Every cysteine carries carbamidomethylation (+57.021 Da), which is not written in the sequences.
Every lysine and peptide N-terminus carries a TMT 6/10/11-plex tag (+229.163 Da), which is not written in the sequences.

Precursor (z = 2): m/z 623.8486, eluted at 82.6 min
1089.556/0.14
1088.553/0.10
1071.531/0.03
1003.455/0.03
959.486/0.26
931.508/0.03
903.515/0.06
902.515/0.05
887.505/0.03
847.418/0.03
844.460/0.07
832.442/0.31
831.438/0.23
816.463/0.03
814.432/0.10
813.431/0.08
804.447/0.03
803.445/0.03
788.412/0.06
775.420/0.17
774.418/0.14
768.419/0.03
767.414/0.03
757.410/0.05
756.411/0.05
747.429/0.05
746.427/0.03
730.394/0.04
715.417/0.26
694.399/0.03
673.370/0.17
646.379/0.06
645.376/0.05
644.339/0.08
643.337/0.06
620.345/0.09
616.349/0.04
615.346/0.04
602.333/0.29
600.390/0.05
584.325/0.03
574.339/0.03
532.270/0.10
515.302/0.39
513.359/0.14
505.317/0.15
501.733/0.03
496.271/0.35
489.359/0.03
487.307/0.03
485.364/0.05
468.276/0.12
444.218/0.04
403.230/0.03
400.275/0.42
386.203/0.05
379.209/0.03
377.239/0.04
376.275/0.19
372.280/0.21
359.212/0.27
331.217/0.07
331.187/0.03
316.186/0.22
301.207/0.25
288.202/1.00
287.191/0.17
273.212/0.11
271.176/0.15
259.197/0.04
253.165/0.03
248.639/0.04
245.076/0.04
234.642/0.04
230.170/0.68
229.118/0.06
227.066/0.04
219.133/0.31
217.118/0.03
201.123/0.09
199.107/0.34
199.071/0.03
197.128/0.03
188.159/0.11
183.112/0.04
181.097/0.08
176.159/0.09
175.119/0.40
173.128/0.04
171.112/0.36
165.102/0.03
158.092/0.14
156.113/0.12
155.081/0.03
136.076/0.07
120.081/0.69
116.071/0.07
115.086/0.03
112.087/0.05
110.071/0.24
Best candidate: GLLSDEDLR
Conf.: confident
Modifications: only the fixed ones
Theoretical neutral mass: 1245.6768 Da
Share of listed intensity explained: 34%
Bond coverage: 8 of 8
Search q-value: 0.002
Protein: DnaJ homolog subfamily C member 30, mitochondrial (DNAJC30, Q96LL9)
Protein positions: 113-121
Neutral mass: 1245.683 Da
Order not shown by the fragments: none
Fragment assignments:
288.202,y2
230.170,intact tag
400.275,b2
175.119,y1
715.417,b5
959.486,b7
372.280,a2
287.191,b1
271.176,y2-NH3
158.092,y1-NH3
513.359,b3
532.270,y4
844.460,b6
485.364,a3
112.087,imm R-NH3
600.390,b4
386.203,y3-NH3
259.197,a1
403.230,y3
847.418,y7
816.463,a6

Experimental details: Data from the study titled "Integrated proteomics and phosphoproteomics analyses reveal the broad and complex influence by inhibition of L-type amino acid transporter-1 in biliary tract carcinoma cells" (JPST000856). The analysed material came from Homo sapiens. Recorded for this sample: strain: KKU-100; material: biliary tract cancer cells; extract: whole proteome. Peptides were produced with trypsin as the protease. Analysis was carried out on Q Exactive.